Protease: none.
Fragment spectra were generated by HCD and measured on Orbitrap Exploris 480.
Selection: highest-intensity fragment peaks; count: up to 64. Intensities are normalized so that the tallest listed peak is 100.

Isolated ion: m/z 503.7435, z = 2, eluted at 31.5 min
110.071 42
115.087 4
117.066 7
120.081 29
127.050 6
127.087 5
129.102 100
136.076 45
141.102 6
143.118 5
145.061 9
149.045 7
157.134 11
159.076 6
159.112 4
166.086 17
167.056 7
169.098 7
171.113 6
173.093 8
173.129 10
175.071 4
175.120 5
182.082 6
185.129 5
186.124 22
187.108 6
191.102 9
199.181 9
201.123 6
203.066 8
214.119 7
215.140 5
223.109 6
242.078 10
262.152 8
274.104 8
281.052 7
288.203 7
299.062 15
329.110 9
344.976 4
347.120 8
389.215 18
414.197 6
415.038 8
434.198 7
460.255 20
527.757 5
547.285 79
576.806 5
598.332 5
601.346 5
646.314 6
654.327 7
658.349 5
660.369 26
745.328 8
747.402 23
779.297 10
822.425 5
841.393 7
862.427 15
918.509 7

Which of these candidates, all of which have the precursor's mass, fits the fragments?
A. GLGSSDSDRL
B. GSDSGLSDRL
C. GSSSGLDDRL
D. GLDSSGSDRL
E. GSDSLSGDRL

Final answer: E, GSDSLSGDRL. b and y ion matches: 2 for A, 6 for B, 3 for C, 3 for D and 8 for E.

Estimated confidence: 99%
Ions assigned: 117.066 a2, 127.050 b2-18, 145.061 b2, 242.078 b3-18, 288.203 y2, 329.110 b4-18, 347.120 b4, 460.255 y4, 547.285 y5, 660.369 y6, 747.402 y7, 862.427 y8